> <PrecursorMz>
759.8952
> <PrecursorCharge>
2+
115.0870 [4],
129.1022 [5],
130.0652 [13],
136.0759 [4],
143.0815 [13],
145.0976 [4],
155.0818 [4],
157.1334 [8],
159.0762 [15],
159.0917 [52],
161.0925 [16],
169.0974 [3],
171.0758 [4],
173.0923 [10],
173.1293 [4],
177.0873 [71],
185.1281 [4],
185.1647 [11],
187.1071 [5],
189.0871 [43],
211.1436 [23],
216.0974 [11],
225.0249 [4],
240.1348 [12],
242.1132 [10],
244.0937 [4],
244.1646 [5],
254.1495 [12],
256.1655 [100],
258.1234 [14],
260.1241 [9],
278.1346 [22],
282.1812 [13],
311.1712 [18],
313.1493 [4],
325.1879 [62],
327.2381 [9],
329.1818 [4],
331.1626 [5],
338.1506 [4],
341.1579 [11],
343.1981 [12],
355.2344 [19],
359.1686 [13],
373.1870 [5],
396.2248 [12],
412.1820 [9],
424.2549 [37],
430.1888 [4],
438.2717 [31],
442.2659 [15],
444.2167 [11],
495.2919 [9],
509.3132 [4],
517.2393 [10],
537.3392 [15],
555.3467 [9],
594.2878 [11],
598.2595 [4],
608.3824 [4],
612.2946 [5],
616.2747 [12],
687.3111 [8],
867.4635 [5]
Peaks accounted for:
177.0873 → y2+
278.1346 → y3+
143.0815 → b2+
256.1655 → b3+
355.2344 → b4+
442.2659 → b5+
555.3467 → b6+
159.0762 → y2-H2O+
260.1241 → y3-H2O+
331.1626 → y4-H2O+
517.2393 → y5-H2O+
424.2549 → b5-H2O+
537.3392 → b6-H2O+
608.3824 → b7-H2O+
867.4635 → b10-H2O+
115.0870 → a2+
327.2381 → a4+
145.0976 → internal-AT-CO
155.0818 → internal-AT-H2O
157.1334 → internal-AI-CO
161.0925 → internal-TS-CO
169.0974 → internal-VS-H2O
171.0758 → internal-TS-H2O
173.0923 → internal-AT
185.1281 → internal-AI
187.1071 → internal-VS
189.0871 → internal-TS
244.0937 → internal-AGD
258.1234 → internal-WA
329.1818 → internal-SIAG
341.1579 → internal-WAT-H2O
359.1686 → internal-WAT
373.1870 → internal-SVW
159.0917 → immonium W
ID: AAIVSIAGDSVWATSA (0.90)
Modified residues: none
Calculated monoisotopic mass: 1517.7726 Da
Error: +2.2 ppm
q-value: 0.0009
Source protein: Profilin (BJF96_g202, A0A444S5Q3)
Protein positions: 20-35
Protein's organism: Verticillium dahliae
Observed mass: 1517.776 Da
Termini: one end was not made by the enzyme
Order not fixed by the main ion series: A7-A13, S15-A16

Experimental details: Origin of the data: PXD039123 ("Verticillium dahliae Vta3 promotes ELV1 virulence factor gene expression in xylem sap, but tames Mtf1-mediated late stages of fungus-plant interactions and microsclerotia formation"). The biological source of the sample is Verticillium dahliae JR2. Experimental condition: strain: JR2; material: mycelium; medium: potato dextrose medium; time: 5 days growth; extract: GFP-Trap pull-down eluate. Enzyme used for proteolysis: trypsin. The instrument was Q Exactive HF. Note that fragments of known charge are reported as if singly charged.